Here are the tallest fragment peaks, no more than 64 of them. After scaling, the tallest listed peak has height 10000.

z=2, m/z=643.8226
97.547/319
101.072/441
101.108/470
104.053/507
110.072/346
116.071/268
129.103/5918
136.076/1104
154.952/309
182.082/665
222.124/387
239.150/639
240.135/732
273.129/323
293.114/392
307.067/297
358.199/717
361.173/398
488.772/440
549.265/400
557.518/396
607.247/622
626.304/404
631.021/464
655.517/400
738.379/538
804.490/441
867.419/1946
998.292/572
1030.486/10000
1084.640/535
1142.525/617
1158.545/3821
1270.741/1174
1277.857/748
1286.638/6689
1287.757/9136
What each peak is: y1 +Y = 182.082, y6 = 738.379, y7 +E = 867.419, y8 +Y = 1030.486, y9 +Q = 1158.545, b4 = 549.265, y2-H2O = 293.114, b2-H2O = 239.150, b2-NH3 = 240.135, a1 = 101.108, prec = 1286.638, Imm-Q = 101.072, Imm-Y = 136.076
Peptide call: KQYESARIEY, 99%
Formula: C57H87N15O19
Precursor mass error: +0.3 ppm
Matched intensity: 52%
Bond coverage: 5 of 9
Protein match: Arfaptin-1 (ARFIP1, P53367)
Residues: 258-267
Observed mass: 1285.631 Da

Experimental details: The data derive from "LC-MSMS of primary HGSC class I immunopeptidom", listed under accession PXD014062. Derived from Homo sapiens. Conditions of this sample: material: ovarian tumor tissue; clinical group: high-grade serous ovarian carcinoma; extract: MHC class I immunoprecipitated peptides (W6/32). No digest: the peptides were measured without adding a protease. The measurements were made on Q Exactive HF.